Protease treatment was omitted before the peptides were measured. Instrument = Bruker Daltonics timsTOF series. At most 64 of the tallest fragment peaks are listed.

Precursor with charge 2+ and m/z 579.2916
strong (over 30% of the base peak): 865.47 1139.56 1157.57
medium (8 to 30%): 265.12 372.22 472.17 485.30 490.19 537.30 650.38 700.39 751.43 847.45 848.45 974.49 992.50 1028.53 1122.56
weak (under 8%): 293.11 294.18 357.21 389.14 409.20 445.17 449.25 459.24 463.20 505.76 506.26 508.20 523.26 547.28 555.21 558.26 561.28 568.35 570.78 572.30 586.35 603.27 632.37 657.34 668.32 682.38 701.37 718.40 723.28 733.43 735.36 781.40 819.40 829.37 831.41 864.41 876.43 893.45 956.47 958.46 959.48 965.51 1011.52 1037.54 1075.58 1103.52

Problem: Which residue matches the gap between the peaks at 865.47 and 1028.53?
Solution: The gap is 163.06, which matches tyrosine (Y), residue mass 163.06.

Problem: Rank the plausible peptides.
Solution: EYNTIKDKF
ID confidence: very strong

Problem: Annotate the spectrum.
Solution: a2 265.12 | b2 293.11 | y2 294.18 | int(IKD) 357.21 | int(KDK) 372.22 | b3-H2O 389.14 | y3 409.20 | int(IKDK) 485.30 | b4-H2O 490.19 | y8-H2O++ 505.76 | y8-NH3++ 506.26 | b4 508.20 | y4 537.30 | parent-NH3++ 570.78 | b5-H2O 603.27 | y5-H2O 632.37 | y5 650.38 | y6-H2O 733.43 | y6 751.43 | y7-H2O 847.45 | y7-NH3 848.45 | b7 864.41 | y7 865.47 | b8-H2O 974.49 | b8 992.50 | y8-NH3 1011.52 | y8 1028.53 | parent 1157.57

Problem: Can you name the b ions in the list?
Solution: b2, b4, b7 and b8.

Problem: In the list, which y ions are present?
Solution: y2, y3, y4, y5, y6, y7 and y8.

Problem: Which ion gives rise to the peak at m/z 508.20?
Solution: The peak at m/z 508.20 is assigned to b4, which represents the first 4 residues (EYNT), charge 1+.

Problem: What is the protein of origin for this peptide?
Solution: Protein mono-ADP-ribosyltransferase PARP15 (PARP15, Q460N3), residues 505 to 513.